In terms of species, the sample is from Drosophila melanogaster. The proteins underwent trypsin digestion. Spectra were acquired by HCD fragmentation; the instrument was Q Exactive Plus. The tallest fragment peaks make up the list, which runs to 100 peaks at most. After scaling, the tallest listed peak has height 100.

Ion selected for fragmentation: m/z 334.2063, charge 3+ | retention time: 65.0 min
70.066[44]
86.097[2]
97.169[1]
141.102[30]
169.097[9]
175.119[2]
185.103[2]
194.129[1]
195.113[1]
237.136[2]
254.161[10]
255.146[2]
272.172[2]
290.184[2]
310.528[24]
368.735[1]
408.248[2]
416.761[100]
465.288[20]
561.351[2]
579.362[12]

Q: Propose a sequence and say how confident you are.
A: APPRPPLPR (99%)

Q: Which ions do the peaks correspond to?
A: y1 (175.119), y2 (272.172), y5 (579.362), y5^2 (290.184), y7^2 (416.761), y8^2 (465.288), y8^3 (310.528), b2 (169.097), y2-H2O (254.161), y2-NH3 (255.146), y7-NH3^2 (408.248), a2 (141.102), internal PP (195.113), internal PRPPL (561.351), P immonium (70.066), L/I immonium (86.097)